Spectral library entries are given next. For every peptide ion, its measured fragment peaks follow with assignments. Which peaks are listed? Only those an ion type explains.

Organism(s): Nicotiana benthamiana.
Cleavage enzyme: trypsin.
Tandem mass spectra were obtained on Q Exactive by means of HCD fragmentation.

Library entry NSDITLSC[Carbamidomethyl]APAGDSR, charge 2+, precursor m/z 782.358
174.087 <9> (a2)
175.119 <7> (y1)
202.082 <49> (b2)
262.151 <46> (y2)
299.097 <7> (b3-H2O)
317.108 <54> (b3)
430.192 <10> (b4)
513.228 <17> (b5-H2O)
531.244 <10> (b5)
602.284 <38> (y6)
626.321 <7> (b6-H2O)
673.324 <22> (y7)
833.360 <33> (y8)
920.388 <100> (y9)
1033.460 <40> (y10)
1134.519 <73> (y11)
Confidence: 0.99

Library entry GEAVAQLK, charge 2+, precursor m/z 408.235
159.076 <86> (a2)
187.071 <100> (b2)
242.150 <8> (int(AVA))
242.186 <6> (y2-H2O)
258.108 <28> (b3)
260.197 <34> (y2)
299.172 <18> (int(VAQ))
313.187 <7> (int(AQL))
370.209 <16> (int(AVAQ))
370.244 <6> (y3-H2O)
371.229 <10> (y3-NH3)
388.255 <13> (y3)
442.268 <5> (y4-NH3)
459.292 <90> (y4)
558.363 <39> (y5)
629.398 <85> (y6)
Confidence: 0.98

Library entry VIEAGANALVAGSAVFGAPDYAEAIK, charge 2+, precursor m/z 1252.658
185.164 <11> (a2)
213.159 <12> (b2)
260.196 <6> (y2)
299.171 <7> (int(NAL))
314.144 <7> (int(AGAN))
331.234 <10> (y3)
342.204 <10> (b3)
413.241 <6> (b4)
460.276 <12> (y4)
531.315 <11> (y5)
541.300 <12> (b6)
576.231 <7> (int(PDYAE))
638.318 <9> (b7-NH3)
647.267 <17> (int(PDYAEA))
655.344 <12> (b7)
694.379 <29> (y6)
708.367 <9> (b8-H2O)
709.353 <28> (b8-NH3)
726.377 <51> (b8)
822.429 <16> (b9-NH3)
839.461 <25> (b9)
906.454 <100> (y8)
938.532 <12> (b10)
977.486 <20> (y9)
1009.569 <7> (b11)
1034.513 <62> (y10)
1181.585 <62> (y11)
1280.652 <27> (y12)
1351.680 <17> (y13)
1438.716 <19> (y14)
1495.741 <67> (y15)
1566.780 <100> (y16)
1665.845 <53> (y17)
1778.922 <28> (y18)
1964.012 <12> (y20)
Confidence: 0.99

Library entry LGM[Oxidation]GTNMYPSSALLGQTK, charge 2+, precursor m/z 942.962
171.112 <5> (b2)
248.159 <6> (y2)
318.145 <4> (b3)
375.171 <3> (b4)
376.218 <4> (y3)
433.240 <17> (y4)
458.206 <4> (b5-H2O)
546.326 <12> (y5)
569.329 <4> (int(PSSALL))
573.240 <7> (b6-NH3)
590.261 <4> (b6)
659.416 <7> (y6)
817.482 <4> (y8)
820.367 <8> (b8-CH4SO)
934.459 <4> (precursor-NH3++)
1001.560 <100> (y10)
1164.625 <34> (y11)
1295.661 <11> (y12)
1409.710 <11> (y13)
1510.778 <5> (y14)
1567.762 <12> (y15)
Confidence: 0.99